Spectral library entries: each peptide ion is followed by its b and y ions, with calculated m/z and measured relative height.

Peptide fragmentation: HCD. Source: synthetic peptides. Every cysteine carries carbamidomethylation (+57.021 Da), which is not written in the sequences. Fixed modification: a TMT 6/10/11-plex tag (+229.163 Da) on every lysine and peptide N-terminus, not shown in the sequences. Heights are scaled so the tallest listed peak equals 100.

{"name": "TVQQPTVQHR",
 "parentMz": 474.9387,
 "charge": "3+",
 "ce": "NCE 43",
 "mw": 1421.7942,
 "peaks": [[175.1190, 63, "y(1)+"], [312.1779, 22, "y(2)+"], [331.2179, 62, "b(1)+"], [430.2863, 100, "b(2)+"], [440.2365, 19, "y(3)+"], [539.3049, 24, "y(4)+"], [558.3448, 60, "b(3)+"], [640.3525, 27, "y(5)+"], [686.4034, 10, "b(4)+"], [737.4053, 41, "y(6)+"]]}

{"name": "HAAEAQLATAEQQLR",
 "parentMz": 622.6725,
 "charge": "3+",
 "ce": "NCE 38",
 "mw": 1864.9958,
 "peaks": [[175.1190, 22, "y(1)+"], [184.1182, 2, "b(1)++"], [219.6367, 15, "b(2)++"], [255.1553, 26, "b(3)++"], [288.2030, 8, "y(2)+"], [319.6766, 92, "b(4)++"], [355.1952, 81, "b(5)++"], [367.2291, 30, "b(1)+"], [416.2616, 11, "y(3)+"], [419.2245, 100, "b(6)++"], [438.2662, 33, "b(2)+"], [475.7665, 20, "b(7)++"], [509.3033, 35, "b(3)+"], [544.3202, 32, "y(4)+"], [638.3459, 57, "b(4)+"], [673.3628, 38, "y(5)+"], [709.3831, 66, "b(5)+"], [744.3999, 42, "y(6)+"], [837.4417, 64, "b(6)+"], [845.4476, 81, "y(7)+"], [846.4493, 30, "b(14)++"], [916.4847, 78, "y(8)+"], [950.5257, 7, "b(7)+"], [1021.5628, 2, "b(8)+"], [1029.5687, 26, "y(9)+"], [1122.6105, 2, "b(9)+"], [1157.6273, 2, "y(10)+"]]}

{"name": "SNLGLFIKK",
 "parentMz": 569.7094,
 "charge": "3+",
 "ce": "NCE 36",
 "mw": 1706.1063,
 "peaks": [[317.2022, 48, "b(1)+"], [367.2704, 31, "y(2)++"], [376.2757, 100, "y(1)+"], [423.8125, 46, "y(3)++"], [431.2452, 63, "b(2)+"], [497.3467, 70, "y(4)++"], [544.3292, 43, "b(3)+"], [553.8887, 25, "y(5)++"], [582.3995, 90, "y(6)++"], [601.3507, 66, "b(4)+"], [638.9415, 49, "y(7)++"], [666.4262, 51, "b(8)++"], [695.9630, 59, "y(8)++"], [714.4348, 71, "b(5)+"], [733.5336, 49, "y(2)+"], [846.6177, 28, "y(3)+"], [861.5032, 49, "b(6)+"], [974.5872, 24, "b(7)+"], [993.6861, 29, "y(4)+"], [1106.7701, 7, "y(5)+"], [1163.7916, 19, "y(6)+"], [1276.8757, 3, "y(7)+"]]}

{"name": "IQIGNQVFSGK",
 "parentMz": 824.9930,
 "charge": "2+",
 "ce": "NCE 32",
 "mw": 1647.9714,
 "peaks": [[343.2543, 73, "b(1)+"], [376.2757, 18, "y(1)+"], [433.2972, 33, "y(2)+"], [471.3128, 100, "b(2)+"], [520.3292, 46, "y(3)+"], [584.3969, 37, "b(3)+"], [641.4184, 16, "b(4)+"], [653.8694, 2, "y(10)++"], [667.3976, 66, "y(4)+"], [755.4613, 21, "b(5)+"], [766.4661, 30, "y(5)+"], [883.5199, 39, "b(6)+"], [894.5247, 14, "y(6)+"], [982.5883, 30, "b(7)+"], [1008.5676, 14, "y(7)+"], [1065.5890, 62, "y(8)+"], [1129.6567, 15, "b(8)+"], [1178.6731, 30, "y(9)+"], [1216.6887, 8, "b(9)+"], [1273.7102, 5, "b(10)+"], [1306.7317, 30, "y(10)+"]]}

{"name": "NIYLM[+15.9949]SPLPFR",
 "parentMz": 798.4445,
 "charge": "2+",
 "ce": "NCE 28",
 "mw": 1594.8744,
 "peaks": [[175.1190, 50, "y(1)+"], [344.2131, 100, "b(1)+"], [457.2972, 100, "b(2)+"], [620.3605, 50, "b(3)+"]]}